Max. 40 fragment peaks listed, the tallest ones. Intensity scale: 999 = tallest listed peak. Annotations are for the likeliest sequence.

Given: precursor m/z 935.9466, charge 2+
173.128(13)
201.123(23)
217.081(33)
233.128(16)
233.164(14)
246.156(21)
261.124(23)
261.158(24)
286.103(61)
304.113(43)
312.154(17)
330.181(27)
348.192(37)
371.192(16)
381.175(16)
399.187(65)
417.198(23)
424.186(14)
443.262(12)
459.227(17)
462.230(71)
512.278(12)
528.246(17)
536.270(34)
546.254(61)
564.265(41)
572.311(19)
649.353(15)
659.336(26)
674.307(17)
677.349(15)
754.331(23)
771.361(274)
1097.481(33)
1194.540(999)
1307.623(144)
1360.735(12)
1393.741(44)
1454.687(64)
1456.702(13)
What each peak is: 173.128 (internal SL-CO); 201.123 (internal SL); 217.081 (b2); 233.128 (internal PY-CO); 233.164 (internal LF-CO); 246.156 (y2); 261.124 (internal PY); 261.158 (internal LF); 286.103 (b3-H2O); 304.113 (b3); 330.181 (internal SLF-H2O); 348.192 (internal SLF); 399.187 (b4-H2O); 417.198 (b4); 424.186 (internal PYY); 462.230 (y4); 536.270 (a5); 546.254 (b5-H2O); 564.265 (b5); 649.353 (a6); 659.336 (b6-H2O); 674.307 (y6); 677.349 (b6); 754.331 (y7-NH3); 771.361 (y7); 1097.481 (y9); 1194.540 (y10); 1307.623 (y11); 1454.687 (y12)
Proposed peptide: SESLFLPYYPPDSEAR
Probability: 99%
Not ruled out: n/a
Elemental formula: C86H123N19O28
Theoretical neutral mass: 1869.8785 Da
Mass error: +0.1 ppm
Share of listed intensity explained: 92%
Backbone bonds with an ion: 10 of 15
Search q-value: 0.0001
Protein: Serine/threonine-protein kinase/endoribonuclease IRE2 (ERN2, Q76MJ5)
Species: Homo sapiens
Measured neutral mass: 1869.879 Da
Residues whose order the peaks leave open: S1-E2, P11-D12, S13-E14, A15-R16

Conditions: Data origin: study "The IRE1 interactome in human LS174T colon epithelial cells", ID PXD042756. The sample was obtained from Homo sapiens. Affinity purification mass spectrometry in LS174T colon epithelial cells compared interaction partners of FLAG-tagged IRE1beta and IRE1alpha against empty-vector control cells. Transgene expression was induced with doxycycline, with three pulldown repeats per condition. Conditions of this sample: strain: LS174T; material: colon epithelial cell line. Protein digestion was performed with trypsin. Instrument for these spectra: Q Exactive. These are deconvoluted peaks, so an ion of higher charge, the precursor included, can appear at its 1+ m/z.